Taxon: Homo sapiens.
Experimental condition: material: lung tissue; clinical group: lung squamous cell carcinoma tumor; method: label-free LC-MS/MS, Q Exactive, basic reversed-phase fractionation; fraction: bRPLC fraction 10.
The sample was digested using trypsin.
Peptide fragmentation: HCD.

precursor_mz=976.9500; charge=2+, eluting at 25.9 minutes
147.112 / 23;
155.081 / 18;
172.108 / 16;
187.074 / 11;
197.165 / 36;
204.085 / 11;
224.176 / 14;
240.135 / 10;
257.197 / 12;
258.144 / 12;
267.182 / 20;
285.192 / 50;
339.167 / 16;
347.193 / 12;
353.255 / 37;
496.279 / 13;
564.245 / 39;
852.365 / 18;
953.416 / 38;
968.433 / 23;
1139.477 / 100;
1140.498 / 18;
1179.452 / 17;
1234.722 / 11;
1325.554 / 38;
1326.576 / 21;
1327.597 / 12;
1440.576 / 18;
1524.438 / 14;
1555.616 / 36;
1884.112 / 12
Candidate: [Carbamyl]-KILDDWGETC[Carbamidomethyl]KGC[Carbamidomethyl]AEK
Probability correct: 0.99
Monoisotopic mass: 1951.8768 Da
Explained intensity: 65%
Taxon: Homo sapiens
Peaks accounted for: y1+ at 147.112, b1+ at 172.108, a2+ at 257.197, y2-H2O+ at 258.144, b2-H2O+ at 267.182, b2+ at 285.192, y3+ at 347.193, b4-NH3+ at 496.279, y5+ at 564.245, y7+ at 852.365, y8+ at 953.416, prec-NH3++ at 968.433, y10+ at 1139.477, y11+ at 1325.554, y12+ at 1440.576, y13+ at 1555.616